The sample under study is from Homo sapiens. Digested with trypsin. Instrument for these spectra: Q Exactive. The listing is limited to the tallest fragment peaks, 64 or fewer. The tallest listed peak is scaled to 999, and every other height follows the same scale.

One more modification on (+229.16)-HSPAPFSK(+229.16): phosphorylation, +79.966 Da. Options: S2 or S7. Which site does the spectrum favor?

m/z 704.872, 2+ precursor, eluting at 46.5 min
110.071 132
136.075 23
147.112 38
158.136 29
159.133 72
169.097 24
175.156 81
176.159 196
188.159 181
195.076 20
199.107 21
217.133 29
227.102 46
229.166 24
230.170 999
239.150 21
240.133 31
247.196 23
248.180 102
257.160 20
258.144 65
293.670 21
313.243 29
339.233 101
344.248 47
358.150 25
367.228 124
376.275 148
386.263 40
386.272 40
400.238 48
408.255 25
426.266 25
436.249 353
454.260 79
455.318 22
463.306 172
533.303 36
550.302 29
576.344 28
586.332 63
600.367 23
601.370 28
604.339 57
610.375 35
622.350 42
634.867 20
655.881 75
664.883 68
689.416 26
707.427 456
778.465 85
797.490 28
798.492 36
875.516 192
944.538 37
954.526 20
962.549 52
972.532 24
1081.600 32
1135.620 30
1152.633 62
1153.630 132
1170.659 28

Ion(s) y2 at 463.306, y4 at 707.427 and y6 at 875.516: match for S2, no match for S7. S2 carries the modification: (+229.16)-HS(+79.97)PAPFSK(+229.16).

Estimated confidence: 0.99
Fragment assignments: immonium H (110.071); tag ion (230.170); a1 (339.233); b1 (367.228); y1 (376.275); b2-H3PO4 (436.249); y2 (463.306); b3-H3PO4 (533.303); b4-H3PO4 (604.339); y3 (610.375); prec-H3PO4²⁺ (655.881); y4-H2O (689.416); y4 (707.427); y5 (778.465); y6 (875.516); y7-H3PO4 (944.538)